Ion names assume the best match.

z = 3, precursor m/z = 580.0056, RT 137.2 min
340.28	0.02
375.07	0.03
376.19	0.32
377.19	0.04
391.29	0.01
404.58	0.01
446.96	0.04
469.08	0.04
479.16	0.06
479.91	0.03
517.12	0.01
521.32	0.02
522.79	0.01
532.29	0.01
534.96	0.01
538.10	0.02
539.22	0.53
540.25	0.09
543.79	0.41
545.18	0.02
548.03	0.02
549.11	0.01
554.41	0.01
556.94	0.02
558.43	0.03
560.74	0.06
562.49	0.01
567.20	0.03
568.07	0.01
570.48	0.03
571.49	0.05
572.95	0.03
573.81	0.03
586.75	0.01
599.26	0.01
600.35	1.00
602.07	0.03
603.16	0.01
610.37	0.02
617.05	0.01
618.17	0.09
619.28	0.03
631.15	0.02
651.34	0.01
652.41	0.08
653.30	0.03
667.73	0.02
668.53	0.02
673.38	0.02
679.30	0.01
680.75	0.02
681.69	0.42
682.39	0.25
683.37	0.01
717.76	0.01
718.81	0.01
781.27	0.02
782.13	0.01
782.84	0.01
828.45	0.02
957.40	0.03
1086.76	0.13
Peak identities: 376.19 y1; 539.22 y2; 652.41 y3; 781.27 y4; 560.74 y7(2+); 618.17 b4; 828.45 b6; 957.40 b7; 479.16 b7(2+); 1086.76 b8; 543.79 b8(2+); 600.35 b9(2+); 681.69 b10(2+); 377.19 y1 M+1; 540.25 y2 M+1; 619.28 b4 M+1; 653.30 y3 M+1; 782.13 y4 M+1
Candidate sequences: {"[TMT6plex]-SSITPLEELYK[TMT6plex]": 0.99}
Mods: a TMT 6/10/11-plex tag on the N-terminus and a TMT 6/10/11-plex tag on K11; Mass error: -0.9 ppm; Cleavage: one end was not made by the enzyme

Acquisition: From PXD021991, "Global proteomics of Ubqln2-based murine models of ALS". Organisms in this study: Homo sapiens and Mus musculus. Recorded for this sample: material: hippocampus; tmt channels: Ubqln2 knockout and wild type littermates mixed; method: TMT10-plex SPS-MS3, Orbitrap Fusion; fraction: 7. Digestion was done with trypsin. The data were collected using CID fragmentation. Fragment m/z values are accurate only to about 0.5.